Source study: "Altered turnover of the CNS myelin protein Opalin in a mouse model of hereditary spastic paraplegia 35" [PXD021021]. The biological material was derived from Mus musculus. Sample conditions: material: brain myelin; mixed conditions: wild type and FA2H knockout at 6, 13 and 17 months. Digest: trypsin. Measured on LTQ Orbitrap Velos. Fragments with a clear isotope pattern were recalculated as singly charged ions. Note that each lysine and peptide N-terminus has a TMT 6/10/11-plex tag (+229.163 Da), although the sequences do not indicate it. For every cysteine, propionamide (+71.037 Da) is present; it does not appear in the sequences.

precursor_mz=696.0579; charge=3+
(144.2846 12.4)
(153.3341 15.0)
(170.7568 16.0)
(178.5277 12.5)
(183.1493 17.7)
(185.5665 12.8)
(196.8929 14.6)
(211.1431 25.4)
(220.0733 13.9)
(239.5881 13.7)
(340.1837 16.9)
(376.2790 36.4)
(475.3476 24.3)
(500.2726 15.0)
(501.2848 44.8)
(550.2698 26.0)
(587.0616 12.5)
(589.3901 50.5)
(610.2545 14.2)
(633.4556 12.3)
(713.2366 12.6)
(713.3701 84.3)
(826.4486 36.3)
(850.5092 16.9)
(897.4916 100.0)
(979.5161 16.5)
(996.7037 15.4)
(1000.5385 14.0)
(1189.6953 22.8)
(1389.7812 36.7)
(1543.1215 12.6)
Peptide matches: {"GVDPDLAPLENFNVK": "almost certain"}
Modifications: only the fixed ones; Formula: C89[13C]8H154N20[15N]2O28; Bonds covered: 8 of 14; Measured neutral mass: 2085.152 Da; Residues whose order the peaks leave open: G1-D3, P4-D5, P8-E10, N11-F12
Assignments: internal PL-CO (183.15) | internal PL (211.14) | y1 (376.28) | y2 (475.35) | b3 (501.28) | y3 (589.39) | b5 (713.37) | b6 (826.45) | y5 (850.51) | b7 (897.49) | y8 (1189.70)